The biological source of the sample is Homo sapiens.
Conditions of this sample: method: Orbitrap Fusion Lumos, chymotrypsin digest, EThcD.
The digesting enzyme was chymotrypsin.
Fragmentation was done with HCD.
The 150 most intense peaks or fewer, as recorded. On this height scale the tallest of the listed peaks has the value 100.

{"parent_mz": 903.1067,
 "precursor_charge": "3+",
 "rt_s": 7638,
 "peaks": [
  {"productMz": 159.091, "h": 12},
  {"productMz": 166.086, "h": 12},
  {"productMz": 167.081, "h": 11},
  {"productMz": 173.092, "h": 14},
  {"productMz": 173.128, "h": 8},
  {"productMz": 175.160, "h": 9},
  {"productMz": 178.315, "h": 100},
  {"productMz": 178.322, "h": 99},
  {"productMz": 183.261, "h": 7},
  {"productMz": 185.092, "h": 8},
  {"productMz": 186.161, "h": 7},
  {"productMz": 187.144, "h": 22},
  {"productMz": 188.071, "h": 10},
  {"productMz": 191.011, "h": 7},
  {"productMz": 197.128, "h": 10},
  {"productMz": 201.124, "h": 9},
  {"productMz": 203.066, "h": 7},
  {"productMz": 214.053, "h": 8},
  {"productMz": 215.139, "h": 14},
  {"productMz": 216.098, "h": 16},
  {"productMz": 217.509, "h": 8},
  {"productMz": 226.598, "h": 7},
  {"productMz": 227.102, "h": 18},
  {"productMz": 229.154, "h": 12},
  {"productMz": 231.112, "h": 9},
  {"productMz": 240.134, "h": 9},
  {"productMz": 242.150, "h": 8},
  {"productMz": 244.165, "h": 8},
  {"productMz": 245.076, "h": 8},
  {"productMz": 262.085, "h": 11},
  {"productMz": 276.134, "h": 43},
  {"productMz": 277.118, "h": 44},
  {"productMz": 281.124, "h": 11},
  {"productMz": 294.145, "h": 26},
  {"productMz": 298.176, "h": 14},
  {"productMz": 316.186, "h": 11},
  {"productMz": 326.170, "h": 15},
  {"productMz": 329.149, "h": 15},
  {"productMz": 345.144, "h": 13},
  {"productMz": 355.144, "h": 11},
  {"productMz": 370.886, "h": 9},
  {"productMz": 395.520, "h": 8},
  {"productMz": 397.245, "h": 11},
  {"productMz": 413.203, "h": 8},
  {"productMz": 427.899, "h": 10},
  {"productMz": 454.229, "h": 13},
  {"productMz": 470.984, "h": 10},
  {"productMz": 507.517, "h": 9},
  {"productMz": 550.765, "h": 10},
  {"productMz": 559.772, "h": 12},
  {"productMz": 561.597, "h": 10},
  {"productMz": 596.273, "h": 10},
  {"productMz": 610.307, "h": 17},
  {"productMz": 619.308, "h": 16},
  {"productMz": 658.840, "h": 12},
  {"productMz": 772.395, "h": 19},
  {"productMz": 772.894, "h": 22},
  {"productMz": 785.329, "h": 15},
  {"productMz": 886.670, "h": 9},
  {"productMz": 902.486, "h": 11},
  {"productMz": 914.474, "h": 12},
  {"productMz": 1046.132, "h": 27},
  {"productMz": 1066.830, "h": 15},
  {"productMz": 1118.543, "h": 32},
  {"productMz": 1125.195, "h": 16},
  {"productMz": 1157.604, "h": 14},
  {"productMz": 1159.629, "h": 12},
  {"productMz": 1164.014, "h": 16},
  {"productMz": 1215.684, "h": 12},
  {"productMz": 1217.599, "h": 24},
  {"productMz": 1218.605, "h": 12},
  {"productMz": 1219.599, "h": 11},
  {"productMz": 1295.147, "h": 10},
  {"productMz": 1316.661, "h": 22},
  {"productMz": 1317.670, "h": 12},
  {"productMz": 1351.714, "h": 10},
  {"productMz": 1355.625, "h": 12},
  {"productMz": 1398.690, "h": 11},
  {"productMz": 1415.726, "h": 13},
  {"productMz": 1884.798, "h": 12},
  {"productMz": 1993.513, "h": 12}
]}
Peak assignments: y(1) +F (166.09) | y(2) +Q (294.15) | y(5) +PEV (619.31) | b(8) (914.47) | b(10) +TC (1118.54) | b(10)++ (559.77) | b(11) +V (1217.60) | b(12) +V (1316.66) | b(12)++ (658.84) | b(13) +V (1415.73) | y(2)-H2O (276.13) | y(2)-NH3 (277.12) | b(10)-H2O++ (550.77) | b(13)-NH3 (1398.69) | int PEV (326.17) | int PEVQ (454.23) | b(11) isotope (1218.61) | b(11) 2nd isotope (1219.60) | b(12) isotope (1317.67)
Interpretation: MISRTPEVTCVVVDVSQEDPEVQF - 90%
Chemical formula: C116H187N29O41S2
Theoretical neutral mass: 2706.2881 Da
Backbone bonds with an ion: 8 of 23
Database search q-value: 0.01
Source protein: Immunoglobulin heavy constant gamma 4 (IGHG4, P01861)
Location: 132-155
Species: Homo sapiens
Precursor neutral mass: 2706.298 Da
Residues the ladder does not order: M1-V8, T9-C10, D14-D19, P20-V22